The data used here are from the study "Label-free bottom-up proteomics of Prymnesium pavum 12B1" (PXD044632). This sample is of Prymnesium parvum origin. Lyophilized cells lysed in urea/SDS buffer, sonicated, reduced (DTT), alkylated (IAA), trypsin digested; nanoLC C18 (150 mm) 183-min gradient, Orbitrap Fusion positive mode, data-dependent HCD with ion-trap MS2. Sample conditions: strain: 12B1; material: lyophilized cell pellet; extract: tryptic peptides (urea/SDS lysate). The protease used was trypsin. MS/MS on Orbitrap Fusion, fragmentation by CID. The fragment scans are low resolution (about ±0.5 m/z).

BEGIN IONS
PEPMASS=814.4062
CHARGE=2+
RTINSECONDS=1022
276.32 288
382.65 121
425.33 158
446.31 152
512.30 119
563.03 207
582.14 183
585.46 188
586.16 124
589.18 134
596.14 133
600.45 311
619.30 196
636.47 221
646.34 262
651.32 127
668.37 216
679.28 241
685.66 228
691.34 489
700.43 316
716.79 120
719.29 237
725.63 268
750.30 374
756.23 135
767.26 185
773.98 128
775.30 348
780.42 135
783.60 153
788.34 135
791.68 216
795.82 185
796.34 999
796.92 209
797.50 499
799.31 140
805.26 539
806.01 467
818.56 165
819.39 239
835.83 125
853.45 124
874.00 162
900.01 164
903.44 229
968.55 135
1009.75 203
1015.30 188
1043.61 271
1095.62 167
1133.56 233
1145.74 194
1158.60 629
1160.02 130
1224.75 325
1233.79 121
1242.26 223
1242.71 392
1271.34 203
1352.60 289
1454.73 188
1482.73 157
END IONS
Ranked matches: {"ASLNPNKQEGTGANAR": "very likely"}
Elemental formula: C65H110N24O25
Monoisotopic mass: 1626.8074 Da
Explained intensity: 16%
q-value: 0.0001
Species: Prymnesium parvum
Neutral mass: 1626.798 Da
Residues the ladder does not order: A1-N4, N6-K7, T11-R16
Fragment ions: y6 = 589.18, y7 = 646.34, y8 = 775.30, y9 = 903.44, y11 = 1145.74, y12 = 1242.71, b7 = 725.63, b8 = 853.45, precursor-H2O++ = 805.26